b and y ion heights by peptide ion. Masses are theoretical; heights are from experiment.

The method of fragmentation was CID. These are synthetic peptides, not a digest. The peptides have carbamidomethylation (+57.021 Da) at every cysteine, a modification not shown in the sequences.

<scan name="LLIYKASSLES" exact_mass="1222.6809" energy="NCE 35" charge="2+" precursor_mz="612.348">
<mzs>227.175 235.092 340.259 348.177 435.209 438.763 442.722 495.305 499.264 503.323 522.241 555.806 559.826 593.278 631.418 702.455 721.373 789.487 876.519 884.436 989.603 997.520 1110.604 1118.646</mzs>
<intensities>380 70 180 30 140 10 20 70 350 200 70 120 999 889 90 110 200 390 80 609 330 959 30 50</intensities>
<ion>"b2" "y2" "b3" "y3" "y4" "b8^2+" "y8^2+" "b9^2+" "y9^2+" "b4" "y5" "y10^2+" "b10^2+" "y6" "b5" "b6" "y7" "b7" "b8" "y8" "b9" "y9" "y10" "b10"</ion>
</scan>

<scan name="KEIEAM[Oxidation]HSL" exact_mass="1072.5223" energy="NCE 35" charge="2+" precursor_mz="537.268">
<mzs>219.134 258.145 356.193 371.229 428.205 471.721 473.221 500.271 503.228 571.309 574.265 703.308 718.344 816.392 855.403 945.435</mzs>
<intensities>90 40 100 80 380 999 20 110 90 60 140 130 110 260 180 310</intensities>
<ion>"y2" "b2" "y3" "b3" "b7^2+" "b8^2+" "y8^2+" "b4" "y4" "b5" "y5" "y6" "b6" "y7" "b7" "y8"</ion>
</scan>

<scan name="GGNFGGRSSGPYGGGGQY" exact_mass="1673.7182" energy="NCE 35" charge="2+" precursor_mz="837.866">
<mzs>310.140 367.161 376.162 424.183 433.183 481.204 538.226 626.279 646.306 650.289 654.789 683.300 701.289 723.823 733.338 747.329 780.845 798.342 809.356 820.370 855.363 877.391 942.395 974.444 1029.427 1137.507 1185.528 1194.529 1242.550 1251.550 1299.571 1308.572 1365.593</mzs>
<intensities>30 30 30 30 20 60 250 20 300 40 40 50 40 230 270 999 90 350 10 460 360 420 170 40 170 789 60 320 120 190 260 170 130</intensities>
<ion>"y2" "y3" "b4" "y4" "b5" "y5" "y6" "b14^2+" "b7" "y14^2+" "b15^2+" "b16^2+" "y7" "y15^2+" "b8" "b17^2+" "y16^2+" "y8" "y17^2+" "b9" "y9" "b10" "y10" "b11" "y11" "b12" "y12" "b13" "y13" "b14" "y14" "b15" "b16"</ion>
</scan>

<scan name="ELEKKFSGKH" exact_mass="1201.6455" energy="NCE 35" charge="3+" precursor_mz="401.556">
<mzs>156.077 288.150 352.198 416.245 428.225 480.767 524.295</mzs>
<intensities>869 174 43 217 87 174 999</intensities>
<ion>"y1" "y5^2+" "y6^2+" "y7^2+" "y4" "y8^2+" "b9^2+"</ion>
</scan>

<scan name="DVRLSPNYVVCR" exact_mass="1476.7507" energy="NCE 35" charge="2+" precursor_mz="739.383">
<mzs>371.204 632.335 681.869 907.445 945.479 994.477 1044.547 1107.562 1143.616</mzs>
<intensities>10 20 999 70 10 60 20 60 20</intensities>
<ion>"b3" "y10^2+" "y11^2+" "y7" "b8" "y8" "b9" "y9" "b10"</ion>
</scan>

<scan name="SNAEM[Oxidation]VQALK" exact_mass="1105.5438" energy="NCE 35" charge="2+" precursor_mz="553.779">
<mzs>202.082 260.197 273.119 331.234 402.162 417.723 453.242 459.293 510.263 558.361 648.266 705.396 776.324 834.439 847.361 905.476 960.445</mzs>
<intensities>346 141 205 538 115 38 384 500 102 77 218 615 282 743 154 999 538</intensities>
<ion>"b2" "y2" "b3" "y3" "b4" "y7^2+" "y8^2+" "y4" "y9^2+" "y5" "b6" "y6" "b7" "y7" "b8" "y8" "b9"</ion>
</scan>

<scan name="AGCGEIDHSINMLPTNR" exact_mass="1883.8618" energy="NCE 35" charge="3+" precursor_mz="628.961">
<mzs>244.135 289.096 390.210 423.219 464.185 475.161 487.262 520.727 523.277 577.748 588.245 591.806 600.346 643.269 649.320 699.811 705.862 731.387 748.337 770.383 798.894 845.430 855.882 878.909 1040.447 1154.490 1285.530 1398.614</mzs>
<intensities>40 20 20 30 10 10 999 70 10 150 10 20 140 290 30 629 40 50 10 30 80 90 20 30 50 10 20 10</intensities>
<ion>"y4^2+" "b3" "y3" "y7^2+" "b9^2+" "b5" "y4" "b10^2+" "y9^2+" "b11^2+" "b6" "y10^2+" "y5" "b12^2+" "y11^2+" "b13^2+" "y12^2+" "y6" "b14^2+" "y13^2+" "y14^2+" "y7" "b16^2+" "y15^2+" "b10" "b11" "b12" "b13"</ion>
</scan>

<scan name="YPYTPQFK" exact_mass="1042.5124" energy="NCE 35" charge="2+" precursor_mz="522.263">
<mzs>261.123 294.181 392.205 422.240 424.187 440.732 620.340 750.346 783.404 880.456 897.414</mzs>
<intensities>130 50 130 20 40 999 150 20 450 90 20</intensities>
<ion>"b2" "y2" "y6^2+" "y3" "b3" "y7^2+" "y5" "b6" "y6" "y7" "b7"</ion>
</scan>